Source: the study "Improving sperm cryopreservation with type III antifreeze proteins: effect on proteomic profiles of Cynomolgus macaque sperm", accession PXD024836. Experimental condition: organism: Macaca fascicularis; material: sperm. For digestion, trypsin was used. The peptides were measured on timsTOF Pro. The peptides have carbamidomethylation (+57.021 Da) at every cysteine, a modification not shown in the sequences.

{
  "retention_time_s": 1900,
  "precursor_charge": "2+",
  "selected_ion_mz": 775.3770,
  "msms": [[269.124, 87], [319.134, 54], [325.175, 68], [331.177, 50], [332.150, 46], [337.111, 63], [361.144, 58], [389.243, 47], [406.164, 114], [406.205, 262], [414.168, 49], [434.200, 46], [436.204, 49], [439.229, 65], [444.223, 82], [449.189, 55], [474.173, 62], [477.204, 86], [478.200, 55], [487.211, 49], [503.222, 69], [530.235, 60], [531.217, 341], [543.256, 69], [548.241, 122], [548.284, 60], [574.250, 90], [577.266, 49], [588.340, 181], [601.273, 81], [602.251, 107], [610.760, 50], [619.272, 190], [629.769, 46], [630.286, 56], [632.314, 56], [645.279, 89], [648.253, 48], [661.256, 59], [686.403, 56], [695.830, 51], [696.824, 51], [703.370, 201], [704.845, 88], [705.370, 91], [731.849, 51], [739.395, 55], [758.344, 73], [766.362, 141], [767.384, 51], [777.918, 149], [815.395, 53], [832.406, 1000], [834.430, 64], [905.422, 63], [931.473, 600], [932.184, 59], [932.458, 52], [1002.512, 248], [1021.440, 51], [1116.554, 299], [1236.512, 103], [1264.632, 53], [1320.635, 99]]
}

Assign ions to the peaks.
269.124,b4-H2O
389.243,y3
406.205,a5
434.200,b5
530.235,b6-H2O
531.217,b6-NH3
548.241,b6
588.340,y5
601.273,b7-H2O
602.251,b7-NH3
619.272,b7
632.314,y11^2
695.830,y13-NH3^2
703.370,y6
766.362,precursor-H2O^2
832.406,y7
931.473,y8
1002.512,y9
1116.554,y10
1320.635,y12

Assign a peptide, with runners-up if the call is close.
- AASGFNAVEDAQTLR, almost certain